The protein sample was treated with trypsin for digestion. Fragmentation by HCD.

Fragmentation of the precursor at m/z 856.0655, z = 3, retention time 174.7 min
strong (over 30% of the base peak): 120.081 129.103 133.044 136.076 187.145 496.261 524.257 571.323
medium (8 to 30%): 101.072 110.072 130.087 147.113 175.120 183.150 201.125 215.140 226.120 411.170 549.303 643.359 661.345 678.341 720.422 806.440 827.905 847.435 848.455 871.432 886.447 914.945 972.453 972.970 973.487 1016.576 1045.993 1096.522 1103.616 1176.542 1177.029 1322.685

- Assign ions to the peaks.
  120.08 immonium F | 133.04 immonium C(cam) | 175.12 y1 | 187.15 a2 | 201.13 internal TV | 215.14 b2 | 549.30 y5 | 661.35 y12 2+ | 678.34 y6 | 806.44 y7 | 827.91 y15 2+ | 871.43 y16 2+ | 914.95 y17 2+ | 972.45 y18 2+ | 1016.58 y9 | 1045.99 y19 2+ | 1096.52 y20 2+ | 1103.62 y10 | 1176.54 y21 2+

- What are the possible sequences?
  TIC(cam)TFDSSGFESMSPIKETVSSR (99%)

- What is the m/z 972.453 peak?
  That's y18 2+ at m/z 972.453, in other words the last 18 residues (DSSGFESMSPIKETVSSR), charge 2+.